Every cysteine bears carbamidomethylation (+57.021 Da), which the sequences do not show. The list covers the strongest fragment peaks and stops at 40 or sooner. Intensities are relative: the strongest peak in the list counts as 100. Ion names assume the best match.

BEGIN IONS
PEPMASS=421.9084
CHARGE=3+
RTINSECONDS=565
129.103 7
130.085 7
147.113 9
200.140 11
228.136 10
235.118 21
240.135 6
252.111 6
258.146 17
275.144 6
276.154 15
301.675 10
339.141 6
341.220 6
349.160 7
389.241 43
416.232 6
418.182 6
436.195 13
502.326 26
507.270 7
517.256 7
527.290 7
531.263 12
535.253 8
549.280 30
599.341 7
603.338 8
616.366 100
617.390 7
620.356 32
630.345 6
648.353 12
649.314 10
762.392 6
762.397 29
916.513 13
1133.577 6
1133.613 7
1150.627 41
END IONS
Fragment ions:
m/z 147.113: y1 +K
m/z 276.154: y2 +E
m/z 389.241: y3 +L
m/z 502.326: y4 +I
m/z 616.366: y5 +N
m/z 916.513: y8 +NSV
m/z 527.290: y9²⁺ +H
m/z 1150.627: y10 +P
m/z 549.280: b5
m/z 275.144: b5²⁺
m/z 648.353: b6 +V
m/z 762.392: b7 +N
m/z 129.103: y1-H2O
m/z 130.085: y1-NH3
m/z 258.146: y2-H2O
m/z 599.341: y5-NH3
m/z 620.356: a6
m/z 416.232: prec-NH3³⁺
m/z 200.140: internal NI-CO
m/z 228.136: internal NI
m/z 235.118: internal PH
m/z 252.111: internal HN
m/z 339.141: internal HNS
m/z 341.220: internal NIL
m/z 436.195: internal PHNS
Plausible peptides:
1) LPHNSVNILEK | 99%
Modified residues: none
Mass error: +4.0 ppm
Share of listed intensity explained: 77%
Bonds covered: 9 of 10
From protein: Uncharacterized protein (A0A0K0DZ06)
Residues: 97-107
Taxon: Strongyloides stercoralis
Order taken from the database: N4-S5

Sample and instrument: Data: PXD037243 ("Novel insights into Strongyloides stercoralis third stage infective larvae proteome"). This one is from Strongyloides stercoralis. Peptides were produced with trypsin as the protease. Note that the instrument was TripleTOF 5600.